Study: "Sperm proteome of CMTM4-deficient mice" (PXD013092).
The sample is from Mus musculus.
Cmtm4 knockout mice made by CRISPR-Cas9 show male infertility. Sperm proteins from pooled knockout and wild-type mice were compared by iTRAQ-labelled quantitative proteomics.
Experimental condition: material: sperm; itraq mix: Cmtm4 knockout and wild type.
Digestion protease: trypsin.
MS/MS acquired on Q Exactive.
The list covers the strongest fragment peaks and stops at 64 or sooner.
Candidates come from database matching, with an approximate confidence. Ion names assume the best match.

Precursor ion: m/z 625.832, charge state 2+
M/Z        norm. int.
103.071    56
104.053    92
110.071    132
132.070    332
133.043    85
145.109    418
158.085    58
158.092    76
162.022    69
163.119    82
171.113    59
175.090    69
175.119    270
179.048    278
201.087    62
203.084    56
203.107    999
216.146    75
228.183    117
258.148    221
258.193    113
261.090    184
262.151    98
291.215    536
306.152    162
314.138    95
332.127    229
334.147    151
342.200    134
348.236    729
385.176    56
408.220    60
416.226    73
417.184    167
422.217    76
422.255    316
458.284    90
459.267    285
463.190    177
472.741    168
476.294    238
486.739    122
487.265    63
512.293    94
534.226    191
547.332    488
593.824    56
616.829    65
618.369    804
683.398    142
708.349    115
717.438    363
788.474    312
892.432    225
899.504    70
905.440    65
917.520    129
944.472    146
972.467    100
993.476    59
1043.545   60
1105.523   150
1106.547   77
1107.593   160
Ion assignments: imm. M 104.053 | tag ion 145.109 | b1 258.193 | y1 291.215 | y2 422.255 | precursor-H2O++ 616.829 | y5 708.349 | y7 892.432 | y8 993.476
Candidate: [iTRAQ4plex]-LTPSGNDMK[iTRAQ4plex]
How sure: 0.90
Calculated mass: 1249.6580 Da; Intensity explained: 16%; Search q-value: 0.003; From protein: Intermembrane lipid transfer protein VPS13A (Vps13a, Q5H8C4); Location: 2597-2605